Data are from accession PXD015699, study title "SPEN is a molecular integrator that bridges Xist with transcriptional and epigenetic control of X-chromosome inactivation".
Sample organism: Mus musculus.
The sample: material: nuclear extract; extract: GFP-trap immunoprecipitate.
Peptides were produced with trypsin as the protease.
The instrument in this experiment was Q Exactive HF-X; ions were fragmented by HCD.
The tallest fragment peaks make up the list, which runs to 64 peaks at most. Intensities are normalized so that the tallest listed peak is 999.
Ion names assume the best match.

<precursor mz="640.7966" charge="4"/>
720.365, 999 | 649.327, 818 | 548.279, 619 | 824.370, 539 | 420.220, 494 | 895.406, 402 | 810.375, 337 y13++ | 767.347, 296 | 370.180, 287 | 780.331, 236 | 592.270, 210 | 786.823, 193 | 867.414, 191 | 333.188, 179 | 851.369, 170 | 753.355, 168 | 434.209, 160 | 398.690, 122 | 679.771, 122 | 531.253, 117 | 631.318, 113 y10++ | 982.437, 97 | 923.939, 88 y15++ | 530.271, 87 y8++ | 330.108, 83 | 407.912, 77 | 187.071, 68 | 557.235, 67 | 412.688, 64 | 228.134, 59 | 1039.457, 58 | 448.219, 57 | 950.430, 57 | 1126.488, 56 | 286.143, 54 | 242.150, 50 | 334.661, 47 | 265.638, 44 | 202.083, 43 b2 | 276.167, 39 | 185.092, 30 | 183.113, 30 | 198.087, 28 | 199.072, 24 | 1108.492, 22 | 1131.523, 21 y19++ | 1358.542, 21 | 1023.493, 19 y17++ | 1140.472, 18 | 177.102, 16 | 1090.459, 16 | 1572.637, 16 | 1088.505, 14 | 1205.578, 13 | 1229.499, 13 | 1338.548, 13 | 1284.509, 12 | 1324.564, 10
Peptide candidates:
- NSPSEAQNLDENTTEGWENRIR, probability 0.90
PTMs: none; Precursor mass error: -0.5 ppm; Bond coverage: 7 of 21; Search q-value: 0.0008; Species: Mus musculus; Order not fixed by the main ion series: N1-S2, S4-E5, A6-Q7, N8-L9, D10-N12, E15-R22